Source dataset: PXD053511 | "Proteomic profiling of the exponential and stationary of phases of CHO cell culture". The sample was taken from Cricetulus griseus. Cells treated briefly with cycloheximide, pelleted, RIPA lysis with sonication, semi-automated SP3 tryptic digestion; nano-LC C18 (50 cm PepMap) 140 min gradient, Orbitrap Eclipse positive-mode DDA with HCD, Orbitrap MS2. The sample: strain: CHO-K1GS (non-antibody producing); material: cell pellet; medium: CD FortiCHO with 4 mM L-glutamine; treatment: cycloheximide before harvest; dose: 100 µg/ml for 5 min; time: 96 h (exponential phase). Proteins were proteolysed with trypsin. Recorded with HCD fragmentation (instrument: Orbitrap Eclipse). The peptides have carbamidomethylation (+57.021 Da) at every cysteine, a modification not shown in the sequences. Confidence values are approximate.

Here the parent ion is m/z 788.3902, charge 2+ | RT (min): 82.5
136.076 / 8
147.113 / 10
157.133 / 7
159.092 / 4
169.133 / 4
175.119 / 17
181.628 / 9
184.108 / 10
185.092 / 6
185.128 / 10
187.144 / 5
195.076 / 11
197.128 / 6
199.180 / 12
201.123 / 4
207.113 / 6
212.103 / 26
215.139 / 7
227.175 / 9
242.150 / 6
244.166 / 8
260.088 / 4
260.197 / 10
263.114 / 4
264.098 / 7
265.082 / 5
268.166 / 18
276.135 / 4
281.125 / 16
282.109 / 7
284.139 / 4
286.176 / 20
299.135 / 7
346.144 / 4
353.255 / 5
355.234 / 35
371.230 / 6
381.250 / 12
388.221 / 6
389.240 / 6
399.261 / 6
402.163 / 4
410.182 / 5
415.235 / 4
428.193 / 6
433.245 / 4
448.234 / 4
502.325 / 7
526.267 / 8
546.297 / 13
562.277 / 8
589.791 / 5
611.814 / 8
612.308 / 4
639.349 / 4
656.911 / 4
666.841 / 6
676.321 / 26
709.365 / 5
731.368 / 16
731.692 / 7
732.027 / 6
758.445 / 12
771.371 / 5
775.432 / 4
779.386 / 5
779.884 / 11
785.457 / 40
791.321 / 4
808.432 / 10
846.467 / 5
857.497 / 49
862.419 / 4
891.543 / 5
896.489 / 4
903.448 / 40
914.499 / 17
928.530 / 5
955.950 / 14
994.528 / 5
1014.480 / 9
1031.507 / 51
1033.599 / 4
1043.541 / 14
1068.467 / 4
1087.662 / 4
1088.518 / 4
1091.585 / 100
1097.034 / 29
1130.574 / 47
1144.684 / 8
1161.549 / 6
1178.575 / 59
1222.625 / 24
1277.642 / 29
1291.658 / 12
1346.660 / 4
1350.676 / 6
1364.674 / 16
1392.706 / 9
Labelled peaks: 147.113 = y1 | 260.197 = y2 | 389.240 = y3 | 502.325 = y4 | 785.457 = y6 | 914.499 = y7 | 1043.541 = y8 | 1130.574 = y9 | 1277.642 = y10 | 1364.674 = y11 | 731.368 = y12++ | 212.103 = b2 | 299.135 = b3 | 791.321 = b7 | 371.230 = y3-H2O | 896.489 = y7-H2O | 1346.660 = y11-H2O | 195.076 = b2-NH3 | 281.125 = b3-H2O | 282.109 = b3-NH3 | 428.193 = b4-H2O | 184.108 = a2 | 779.386 = precursor-H2O++ | 526.267 = EPWL internal | 639.349 = PWLEI internal | 159.092 = imm(W)
Suggested sequence: NPSFSEEPWLEIK
Confidence: 0.99
Monoisotopic mass: 1574.7617 Da
Error: +2.6 ppm
Share of listed intensity explained: 28%
Cleavages seen: 11 of 12
Another precursor seems to contribute: ALTLFQNINNCLR [z=2] - 175.119 = y1 | 185.128 = b2 | 286.176 = b3 | 399.261 = b4 | 448.234 = y3 | 562.277 = y4 | 676.321 = y5 | 903.448 = y7 | 1031.507 = y8 | 1178.575 = y9 | 1291.658 = y10 | 1392.706 = y11